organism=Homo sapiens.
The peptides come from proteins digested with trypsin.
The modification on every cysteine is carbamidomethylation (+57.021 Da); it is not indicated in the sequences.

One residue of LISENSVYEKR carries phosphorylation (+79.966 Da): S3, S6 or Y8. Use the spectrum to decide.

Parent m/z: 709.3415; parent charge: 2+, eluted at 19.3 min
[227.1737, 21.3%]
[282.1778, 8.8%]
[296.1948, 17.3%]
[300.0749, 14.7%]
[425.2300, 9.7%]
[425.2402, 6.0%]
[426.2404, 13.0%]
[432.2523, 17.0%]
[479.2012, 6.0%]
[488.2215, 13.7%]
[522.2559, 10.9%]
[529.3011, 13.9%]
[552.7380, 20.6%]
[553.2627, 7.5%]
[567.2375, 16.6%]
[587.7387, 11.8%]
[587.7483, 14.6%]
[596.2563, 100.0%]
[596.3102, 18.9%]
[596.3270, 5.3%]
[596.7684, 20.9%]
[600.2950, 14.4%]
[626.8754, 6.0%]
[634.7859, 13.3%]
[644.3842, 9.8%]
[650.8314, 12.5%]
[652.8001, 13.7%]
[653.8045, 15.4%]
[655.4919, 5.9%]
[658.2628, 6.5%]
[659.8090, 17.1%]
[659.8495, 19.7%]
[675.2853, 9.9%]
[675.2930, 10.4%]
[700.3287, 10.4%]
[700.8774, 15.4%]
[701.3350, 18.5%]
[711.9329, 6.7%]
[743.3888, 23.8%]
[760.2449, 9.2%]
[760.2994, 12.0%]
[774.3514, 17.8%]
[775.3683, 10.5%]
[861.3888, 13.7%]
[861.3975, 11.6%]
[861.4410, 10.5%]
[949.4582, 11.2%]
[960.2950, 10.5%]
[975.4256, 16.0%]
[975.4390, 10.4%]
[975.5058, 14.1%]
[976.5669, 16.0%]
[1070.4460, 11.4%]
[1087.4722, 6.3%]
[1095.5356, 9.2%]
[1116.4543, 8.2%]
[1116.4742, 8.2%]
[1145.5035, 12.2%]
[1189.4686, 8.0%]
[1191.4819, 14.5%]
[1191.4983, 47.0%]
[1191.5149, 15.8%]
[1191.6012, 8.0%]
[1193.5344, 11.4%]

Fits Y8, not S6: y4 at 675.2853, b7 at 743.3888 and y5 at 774.3514. Evidence: y8^2+ at 552.7380, b7 at 743.3888 and y5 at 774.3514. Fits Y8. Does not fit S3. The site of modification is Y8; the peptide is LISENSVY[+79.9663]EKR.

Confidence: almost certain, 99%
Fragment assignments:
ion	m/z
y9^2+	596.2563
y9	1191.4983
b7	743.3888
b2	227.1737
y8^2+	552.7380
y5	774.3514
b3-H2O	296.1948
y3	432.2523
y7	975.4256
y7^2+	488.2215
y10^2+	652.8001
y6	861.3888
y9-NH3^2+	587.7387
p-H2O^2+	700.3287
y4	675.2853
y4-NH3	658.2628
b4-H2O	425.2402